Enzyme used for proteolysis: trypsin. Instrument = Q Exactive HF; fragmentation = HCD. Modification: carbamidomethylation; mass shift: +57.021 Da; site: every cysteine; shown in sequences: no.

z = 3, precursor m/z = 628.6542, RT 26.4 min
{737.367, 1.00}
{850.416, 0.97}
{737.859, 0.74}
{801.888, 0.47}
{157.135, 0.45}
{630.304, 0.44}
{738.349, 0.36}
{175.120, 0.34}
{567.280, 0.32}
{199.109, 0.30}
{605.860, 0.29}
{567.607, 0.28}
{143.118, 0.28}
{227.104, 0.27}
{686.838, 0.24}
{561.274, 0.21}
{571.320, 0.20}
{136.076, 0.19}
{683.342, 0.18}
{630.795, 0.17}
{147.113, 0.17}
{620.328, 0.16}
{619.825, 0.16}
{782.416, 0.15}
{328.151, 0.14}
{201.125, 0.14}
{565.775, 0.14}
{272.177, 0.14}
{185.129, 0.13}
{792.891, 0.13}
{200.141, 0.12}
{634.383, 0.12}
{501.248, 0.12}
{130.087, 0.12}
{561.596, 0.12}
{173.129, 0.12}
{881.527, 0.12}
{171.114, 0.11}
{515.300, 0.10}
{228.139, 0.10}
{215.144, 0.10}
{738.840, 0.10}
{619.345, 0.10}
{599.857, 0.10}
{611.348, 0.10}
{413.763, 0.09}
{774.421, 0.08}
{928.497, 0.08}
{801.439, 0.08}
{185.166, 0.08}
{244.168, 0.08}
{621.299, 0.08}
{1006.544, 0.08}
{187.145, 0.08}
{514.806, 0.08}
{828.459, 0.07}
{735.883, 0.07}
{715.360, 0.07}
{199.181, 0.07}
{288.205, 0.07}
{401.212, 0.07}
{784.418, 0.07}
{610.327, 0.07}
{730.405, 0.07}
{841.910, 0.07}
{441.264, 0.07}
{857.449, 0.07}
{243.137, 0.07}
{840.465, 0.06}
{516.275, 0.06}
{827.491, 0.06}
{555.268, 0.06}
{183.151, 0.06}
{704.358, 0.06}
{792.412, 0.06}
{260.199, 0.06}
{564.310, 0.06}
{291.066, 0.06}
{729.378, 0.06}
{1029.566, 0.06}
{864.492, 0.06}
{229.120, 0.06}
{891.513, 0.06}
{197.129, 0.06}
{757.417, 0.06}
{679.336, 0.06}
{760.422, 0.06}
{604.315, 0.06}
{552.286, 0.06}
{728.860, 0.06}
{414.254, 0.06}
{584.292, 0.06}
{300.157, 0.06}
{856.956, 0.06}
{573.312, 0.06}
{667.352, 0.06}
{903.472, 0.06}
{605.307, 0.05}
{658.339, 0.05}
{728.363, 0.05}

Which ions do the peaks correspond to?
y1+ (175.120); y2+ (272.177); y6++ (401.212); y8++ (501.248); y9++ (565.775); y10++ (630.304); y11++ (686.838); y12++ (737.367); y13++ (801.888); y14++ (850.416); y14+++ (567.280); b2+ (185.129); y10-H2O++ (621.299); y12-H2O++ (728.363); y12-NH3++ (728.860); y13-H2O++ (792.891); y14-NH3++ (841.910); a2+ (157.135); internal-PET (328.151)

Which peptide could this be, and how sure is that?
  ALPETIEEAENMQRPR (confident, 99%)